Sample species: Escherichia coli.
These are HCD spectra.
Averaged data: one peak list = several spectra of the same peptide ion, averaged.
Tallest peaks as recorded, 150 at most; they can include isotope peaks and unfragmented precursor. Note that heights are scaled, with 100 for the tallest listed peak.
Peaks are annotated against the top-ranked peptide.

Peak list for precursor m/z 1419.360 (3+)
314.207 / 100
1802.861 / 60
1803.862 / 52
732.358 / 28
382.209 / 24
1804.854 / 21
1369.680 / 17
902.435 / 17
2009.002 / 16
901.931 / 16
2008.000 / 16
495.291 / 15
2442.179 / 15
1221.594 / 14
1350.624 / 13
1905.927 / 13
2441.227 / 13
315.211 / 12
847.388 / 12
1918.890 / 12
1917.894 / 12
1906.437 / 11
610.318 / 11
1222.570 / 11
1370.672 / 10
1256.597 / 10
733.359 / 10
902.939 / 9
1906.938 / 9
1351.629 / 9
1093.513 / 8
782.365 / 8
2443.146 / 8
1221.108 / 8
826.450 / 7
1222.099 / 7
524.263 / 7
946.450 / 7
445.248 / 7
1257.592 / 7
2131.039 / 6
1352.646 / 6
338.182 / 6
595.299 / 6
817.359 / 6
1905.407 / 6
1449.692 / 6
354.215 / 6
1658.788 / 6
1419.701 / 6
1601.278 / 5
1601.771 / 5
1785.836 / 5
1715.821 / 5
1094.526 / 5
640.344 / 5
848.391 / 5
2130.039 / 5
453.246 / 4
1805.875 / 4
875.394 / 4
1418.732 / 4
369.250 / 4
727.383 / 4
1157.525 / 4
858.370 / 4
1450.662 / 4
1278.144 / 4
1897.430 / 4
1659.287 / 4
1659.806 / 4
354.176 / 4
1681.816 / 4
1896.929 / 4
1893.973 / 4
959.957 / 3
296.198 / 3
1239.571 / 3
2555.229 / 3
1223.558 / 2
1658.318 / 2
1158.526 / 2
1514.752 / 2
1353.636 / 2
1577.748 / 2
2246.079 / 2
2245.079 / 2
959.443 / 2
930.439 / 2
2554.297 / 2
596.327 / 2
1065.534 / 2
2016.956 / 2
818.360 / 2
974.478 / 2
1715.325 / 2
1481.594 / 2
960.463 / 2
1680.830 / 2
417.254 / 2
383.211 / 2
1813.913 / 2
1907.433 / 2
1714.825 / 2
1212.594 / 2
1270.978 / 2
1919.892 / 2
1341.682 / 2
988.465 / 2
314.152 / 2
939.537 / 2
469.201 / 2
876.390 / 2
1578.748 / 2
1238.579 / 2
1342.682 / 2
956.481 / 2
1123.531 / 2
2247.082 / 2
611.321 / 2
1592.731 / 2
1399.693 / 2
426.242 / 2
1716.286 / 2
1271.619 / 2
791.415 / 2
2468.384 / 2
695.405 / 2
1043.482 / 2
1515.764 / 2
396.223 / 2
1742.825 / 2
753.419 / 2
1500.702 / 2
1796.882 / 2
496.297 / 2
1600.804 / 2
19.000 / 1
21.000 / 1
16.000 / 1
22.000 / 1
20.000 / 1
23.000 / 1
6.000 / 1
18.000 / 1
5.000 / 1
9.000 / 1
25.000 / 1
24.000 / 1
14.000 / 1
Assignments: 338.182 y2, 524.263 y3, 595.299 y4, 732.358 y5, 847.388 y6, 946.450 y7, 1093.513 y8, 1222.570 y9, 1350.624 y10, 1449.692 y11, 1577.748 y12, 1802.861 y14, 901.931 y14^2+, 1917.894 y15, 959.443 y15^2+, 2016.956 y16, 2130.039 y17, 1065.534 y17^2+, 2245.079 y18, 1221.108 y20^2+, 2554.297 y21, 1715.821 y29^2+, 1352.646 y36^3+, 314.207 b3, 445.248 b4, 727.383 b8, 826.450 b9, 939.537 b10, 1785.836 y14-NH3, 1212.594 y20-NH3^2+, 296.198 b3-H2O, 417.254 a4, 354.176 int PQQ, 382.209 int PGGAV, 453.246 int PQQV, 469.201 int DPQQ, 495.291 int PGGAVI, 315.211 b3 isotope, 383.211 int PGGAV isotope, 496.297 int PGGAVI isotope, 733.359 y5 isotope, 848.391 y6 isotope, 902.435 y14^2+ isotope, 902.939 y14^2+ 2nd isotope, 959.957 y15^2+ isotope, 960.463 y15^2+ 2nd isotope, 1094.526 y8 isotope, 1221.594 y20^2+ isotope, 1222.099 y20^2+ 2nd isotope, 1223.558 y9 isotope, 1351.629 y10 isotope, 1578.748 y12 isotope, 1803.862 y14 isotope, 1804.854 y14 2nd isotope, 1805.875 y14 3rd isotope, 1918.890 y15 isotope, 1919.892 y15 2nd isotope, 2131.039 y17 isotope, 2246.079 y18 isotope, 2247.082 y18 2nd isotope
Potential peptides:
- SLLMPGGAVIN[Deamidated]GDFN[Deamidated]N[Deamidated]VLPVDLVDPQQVQEFVDHAWYR (99%)
Formula: C193H287N47O60S
Intensity explained: 64%
Protein match: Hydrogenase-1 large chain (hyaB, P0ACD8)
Order not shown by the fragments: S1-L2, P5-A8, N11-V17, P19-V20, P25-Q26, Y37-R38